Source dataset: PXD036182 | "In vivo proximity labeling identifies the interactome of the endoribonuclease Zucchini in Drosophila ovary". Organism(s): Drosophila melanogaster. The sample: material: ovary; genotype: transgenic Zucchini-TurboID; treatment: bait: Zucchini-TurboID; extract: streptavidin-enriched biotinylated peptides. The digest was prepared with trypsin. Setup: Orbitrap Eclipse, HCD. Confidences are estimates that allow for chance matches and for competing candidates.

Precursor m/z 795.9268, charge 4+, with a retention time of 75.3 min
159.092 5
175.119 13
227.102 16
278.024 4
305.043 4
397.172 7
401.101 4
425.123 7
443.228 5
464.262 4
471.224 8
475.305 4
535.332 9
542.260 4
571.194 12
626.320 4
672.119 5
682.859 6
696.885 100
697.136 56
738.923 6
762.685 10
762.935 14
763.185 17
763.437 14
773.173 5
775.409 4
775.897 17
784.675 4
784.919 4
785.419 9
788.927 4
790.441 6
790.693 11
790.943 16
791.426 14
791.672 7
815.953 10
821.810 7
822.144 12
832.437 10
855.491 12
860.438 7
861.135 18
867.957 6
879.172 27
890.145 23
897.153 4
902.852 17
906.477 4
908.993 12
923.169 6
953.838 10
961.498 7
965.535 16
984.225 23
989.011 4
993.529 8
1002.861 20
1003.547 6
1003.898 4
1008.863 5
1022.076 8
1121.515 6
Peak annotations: y1 +R 175.119 | y4 +AAF 464.262 | y11++ 626.320 | y12++ +L 682.859 | y13++ +W 775.897 | y14++ +I 832.437 | y15++ +A 867.957 | y17++ +NQ 989.011 | b4 397.172 | b15++ 815.953 | b16++ +W 908.993 | b17++ +L 965.535 | b18++ +L 1022.076 | b24+++ 906.477 | b26+++ +AA 953.838 | b27+++ +F 1002.861 | y8-NH3 860.438 | y10-NH3 1121.515 | prec-H2O++++ 791.426 | prec-NH3++++ 791.672 | immonium W 159.092
Peptide call: [Gln->pyro-Glu]-QAVDVSPLRRVNQAIWLLC[Carbamidomethyl]TGAREAAFR - 0.45; or [Gln->pyro-Glu]-QAVDVSPLRRVNQAIWLIC[Carbamidomethyl]TGAREAAFR - 0.45
Mass alone cannot separate the I and L versions.
Measured neutral mass: 3179.678 Da